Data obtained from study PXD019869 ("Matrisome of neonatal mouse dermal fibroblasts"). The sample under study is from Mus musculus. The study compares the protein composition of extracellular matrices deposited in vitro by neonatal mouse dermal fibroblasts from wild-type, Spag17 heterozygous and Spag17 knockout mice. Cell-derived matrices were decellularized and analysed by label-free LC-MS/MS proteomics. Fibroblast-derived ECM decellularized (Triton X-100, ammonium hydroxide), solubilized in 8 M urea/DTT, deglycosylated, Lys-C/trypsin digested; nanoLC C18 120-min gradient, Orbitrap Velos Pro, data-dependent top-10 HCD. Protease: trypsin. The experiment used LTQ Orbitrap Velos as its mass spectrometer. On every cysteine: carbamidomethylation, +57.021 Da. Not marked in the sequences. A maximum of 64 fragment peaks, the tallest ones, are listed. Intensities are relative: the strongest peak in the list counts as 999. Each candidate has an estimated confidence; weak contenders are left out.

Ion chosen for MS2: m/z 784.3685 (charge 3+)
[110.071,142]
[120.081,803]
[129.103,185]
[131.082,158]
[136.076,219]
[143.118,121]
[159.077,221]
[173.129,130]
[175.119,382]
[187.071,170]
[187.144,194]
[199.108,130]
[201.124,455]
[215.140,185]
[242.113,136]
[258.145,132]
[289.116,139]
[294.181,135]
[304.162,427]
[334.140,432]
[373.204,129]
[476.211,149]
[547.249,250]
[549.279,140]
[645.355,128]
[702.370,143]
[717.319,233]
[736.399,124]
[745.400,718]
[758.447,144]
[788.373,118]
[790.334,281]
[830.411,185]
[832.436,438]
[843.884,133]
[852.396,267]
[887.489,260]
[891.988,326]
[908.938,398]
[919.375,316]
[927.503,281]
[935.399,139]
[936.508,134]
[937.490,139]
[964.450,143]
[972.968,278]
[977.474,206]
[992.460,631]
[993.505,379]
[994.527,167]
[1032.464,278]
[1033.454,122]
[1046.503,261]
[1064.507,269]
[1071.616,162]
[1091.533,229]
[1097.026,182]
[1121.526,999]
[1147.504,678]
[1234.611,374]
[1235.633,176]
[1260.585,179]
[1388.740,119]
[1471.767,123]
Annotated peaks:
  175.119 y1 +R
  549.279 y4 +WTS
  745.400 y6 +PV
  373.204 y6^2+
  832.436 y7 +S
  992.460 y8 +C
  1091.533 y9 +V
  788.373 y13^2+
  852.396 y14^2+ +Q
  908.938 y15^2+ +I
  972.968 y16^2+ +Q
  1046.503 y17^2+ +F
  1097.026 y18^2+ +T
  159.077 b2 +SA
  1147.504 b10
  1260.585 b11 +I
  843.884 y14-17^2+
  964.450 y16-17^2+
  242.113 b3-18
  131.082 a2
  120.081 Imm-F
Match: SATFQIQSFDIVCSPVWTSR and a sodium ion in place of a proton (+21.982 Da), position not fixed by the fragments (confidence 0.90)
Protein: Collagen alpha-1(XII) chain (Col12a1, Q60847)
Protein positions: 2700-2719